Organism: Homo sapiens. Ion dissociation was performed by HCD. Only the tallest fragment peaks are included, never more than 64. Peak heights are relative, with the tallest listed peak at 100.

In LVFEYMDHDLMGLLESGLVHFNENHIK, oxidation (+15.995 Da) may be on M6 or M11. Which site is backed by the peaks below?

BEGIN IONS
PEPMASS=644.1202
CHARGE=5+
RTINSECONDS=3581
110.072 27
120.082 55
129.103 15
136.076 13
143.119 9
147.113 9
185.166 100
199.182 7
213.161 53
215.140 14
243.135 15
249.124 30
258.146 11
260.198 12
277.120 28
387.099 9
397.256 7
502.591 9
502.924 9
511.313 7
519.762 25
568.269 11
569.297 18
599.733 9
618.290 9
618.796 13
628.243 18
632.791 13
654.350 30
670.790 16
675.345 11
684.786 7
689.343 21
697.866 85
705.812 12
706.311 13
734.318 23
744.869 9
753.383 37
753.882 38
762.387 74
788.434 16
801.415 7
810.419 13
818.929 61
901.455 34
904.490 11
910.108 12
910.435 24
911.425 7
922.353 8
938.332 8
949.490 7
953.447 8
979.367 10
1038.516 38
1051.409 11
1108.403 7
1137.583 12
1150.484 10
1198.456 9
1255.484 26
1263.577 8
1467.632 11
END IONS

The site turns out to be M11: LVFEYMDHDLM(ox)GLLESGLVHFNENHIK. Ion(s) b9 at 1150.484 and b10 at 1263.577: match for M11, no match for M6.

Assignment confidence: highly likely, 95%
Fragment annotation: imm H = 110.072 | imm F = 120.082 | y1-H2O = 129.103 | imm Y = 136.076 | y1 = 147.113 | a2 = 185.166 | b2 = 213.161 | internal-LE-CO = 215.140 | internal-LE = 243.135 | internal-FE-CO = 249.124 | internal-SGL = 258.146 | y2 = 260.198 | internal-FE = 277.120 | y3 = 397.256 | y8++ = 519.762 | y9++ = 569.297 | y11++ = 654.350 | y12++ = 697.866 | b11++ = 705.812 | b11++ 13C = 706.311 | b12++ = 734.318 | y13-H2O++ = 753.383 | y13-H2O++ 13C = 753.882 | y13++ = 762.387 | y14-NH3++ = 810.419 | y14++ = 818.929 | y7 = 901.455 | y23+++ = 910.108 | y23+++ 13C = 910.435 | y8 = 1038.516 | y9 = 1137.583 | b9 = 1150.484 | b10 = 1263.577 | b12 = 1467.632